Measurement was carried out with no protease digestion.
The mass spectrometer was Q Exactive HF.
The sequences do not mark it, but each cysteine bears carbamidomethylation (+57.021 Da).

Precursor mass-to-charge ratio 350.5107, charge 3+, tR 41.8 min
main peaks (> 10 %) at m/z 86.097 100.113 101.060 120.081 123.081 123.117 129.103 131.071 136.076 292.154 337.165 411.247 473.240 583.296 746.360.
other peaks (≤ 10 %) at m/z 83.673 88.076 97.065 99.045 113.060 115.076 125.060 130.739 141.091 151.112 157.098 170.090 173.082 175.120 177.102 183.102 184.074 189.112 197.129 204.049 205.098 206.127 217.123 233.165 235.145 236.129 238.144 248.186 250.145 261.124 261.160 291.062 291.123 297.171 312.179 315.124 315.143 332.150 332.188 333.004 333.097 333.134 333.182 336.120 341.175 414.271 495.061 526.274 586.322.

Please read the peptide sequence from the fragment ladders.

The precursor at m/z 350.5107, charge 3+, has a neutral mass of 1048.510 Da.

y series read C-terminus first; origin at water plus a proton (19.018):
y1 175.120: +156.102 = R
y2 312.179: +137.059 = H
y3 411.247: +99.068 = V
y4 526.274: +115.027 = D
y5 583.296: +57.022 = G
y6 746.360: +163.064 = Y
Going from the last y ion to the whole peptide (MH+): 303.16 = perhaps F + R (order unknown)

Sequence with mass gaps: (303.16 Da)YGDVHR.

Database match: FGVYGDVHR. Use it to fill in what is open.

The gap of 303.16 is FGV, calculated 303.158.
The peptide's calculated mass is 1048.509 Da.

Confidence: 0.99
Assigned peaks: 120.081 Imm-F | 746.360 y6+ | 583.296 y5+ | 136.076 Imm-Y | 129.103 internal GV-CO | 292.154 y5++ | 411.247 y3+ | 312.179 y2+ | 175.120 y1+ | 157.098 internal GV | 526.274 y4+ | 206.127 y3++ | 205.098 b2+ | 177.102 a2+ | 336.120 internal YGD